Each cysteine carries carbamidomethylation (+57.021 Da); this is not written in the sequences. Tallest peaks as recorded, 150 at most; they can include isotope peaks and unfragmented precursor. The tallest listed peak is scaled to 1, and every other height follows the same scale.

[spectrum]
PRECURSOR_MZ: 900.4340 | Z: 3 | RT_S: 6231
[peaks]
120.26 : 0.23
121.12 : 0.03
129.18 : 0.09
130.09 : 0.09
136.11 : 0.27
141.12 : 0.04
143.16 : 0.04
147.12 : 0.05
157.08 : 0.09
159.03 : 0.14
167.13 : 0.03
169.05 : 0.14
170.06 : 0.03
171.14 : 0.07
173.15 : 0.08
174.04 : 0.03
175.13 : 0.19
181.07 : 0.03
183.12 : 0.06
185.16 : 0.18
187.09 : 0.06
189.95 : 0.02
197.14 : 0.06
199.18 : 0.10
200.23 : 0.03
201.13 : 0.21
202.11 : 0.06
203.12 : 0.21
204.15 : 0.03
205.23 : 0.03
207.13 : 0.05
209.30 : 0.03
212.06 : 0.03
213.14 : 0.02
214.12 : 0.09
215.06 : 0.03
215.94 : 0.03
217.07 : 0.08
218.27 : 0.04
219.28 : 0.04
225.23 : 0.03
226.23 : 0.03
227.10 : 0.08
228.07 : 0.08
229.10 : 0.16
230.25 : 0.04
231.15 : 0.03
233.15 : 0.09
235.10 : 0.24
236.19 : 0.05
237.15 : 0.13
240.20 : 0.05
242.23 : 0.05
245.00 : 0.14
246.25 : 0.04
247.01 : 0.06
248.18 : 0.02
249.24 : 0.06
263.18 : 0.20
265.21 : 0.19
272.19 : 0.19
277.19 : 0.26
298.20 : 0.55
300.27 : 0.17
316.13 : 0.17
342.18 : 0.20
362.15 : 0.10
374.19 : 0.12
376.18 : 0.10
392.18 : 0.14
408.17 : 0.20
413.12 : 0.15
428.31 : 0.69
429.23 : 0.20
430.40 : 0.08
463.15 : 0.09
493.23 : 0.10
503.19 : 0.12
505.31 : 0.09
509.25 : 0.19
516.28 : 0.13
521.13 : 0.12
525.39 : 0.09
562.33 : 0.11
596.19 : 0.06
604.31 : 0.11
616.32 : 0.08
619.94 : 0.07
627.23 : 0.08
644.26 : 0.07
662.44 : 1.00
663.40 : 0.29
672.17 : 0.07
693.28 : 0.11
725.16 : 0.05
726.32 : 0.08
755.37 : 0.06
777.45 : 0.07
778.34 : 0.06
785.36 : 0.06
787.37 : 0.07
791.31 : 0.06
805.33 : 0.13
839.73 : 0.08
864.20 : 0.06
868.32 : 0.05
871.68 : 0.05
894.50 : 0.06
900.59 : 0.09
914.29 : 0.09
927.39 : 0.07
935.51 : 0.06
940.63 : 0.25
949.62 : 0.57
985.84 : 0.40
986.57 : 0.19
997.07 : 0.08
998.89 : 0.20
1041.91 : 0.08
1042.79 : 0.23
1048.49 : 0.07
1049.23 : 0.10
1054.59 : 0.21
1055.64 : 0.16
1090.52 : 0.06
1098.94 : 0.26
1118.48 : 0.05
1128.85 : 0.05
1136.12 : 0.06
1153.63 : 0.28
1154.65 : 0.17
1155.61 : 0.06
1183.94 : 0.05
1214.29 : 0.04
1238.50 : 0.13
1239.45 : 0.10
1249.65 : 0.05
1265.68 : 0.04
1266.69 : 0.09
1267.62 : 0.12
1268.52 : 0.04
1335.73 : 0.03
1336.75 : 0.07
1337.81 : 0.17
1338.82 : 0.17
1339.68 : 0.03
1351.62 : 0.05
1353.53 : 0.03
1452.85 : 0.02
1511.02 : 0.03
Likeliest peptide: DSIFDYTYEDIAIVNYDPHPAIK, high, 99%
Mods: none; Elemental formula: C125H179N27O40; Calculated monoisotopic mass: 2698.2803 Da; Precursor mass error: -0.0 ppm; Matched intensity: 34%; Bonds covered: 12 of 22; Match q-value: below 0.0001; From protein: Thymidylate synthase (thyA, A0QVR9); Location: 239-261; Taxon: Mycolicibacterium smegmatis; Measured neutral mass: 2698.280 Da; Stretches of unproven order: D1-S2, D5-I11, P18-H19, P20-I22
Fragment assignments: 120.26 (immonium F), 129.18 (y1-18), 130.09 (y1-17), 136.11 (immonium Y), 147.12 (y1), 175.13 (a2), 185.16 (b2-18), 203.12 (b2), 242.23 (y2-18), 298.20 (b3-18), 316.13 (b3), 428.31 (y4), 429.23 (y4 iso1), 463.15 (b4), 662.44 (y6), 663.40 (y6 iso1), 777.45 (y7), 940.63 (y8), 1054.59 (y9), 1055.64 (y9 iso1), 1153.63 (y10), 1154.65 (y10 iso1), 1266.69 (y11), 1337.81 (y12), 1338.82 (y12 iso1)

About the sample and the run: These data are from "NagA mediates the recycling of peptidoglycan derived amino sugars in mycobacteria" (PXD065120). The specimen is from Mycolicibacterium smegmatis. The protease used was trypsin. Analysis was carried out on Orbitrap Fusion. Fragment tolerance: 0.5 m/z.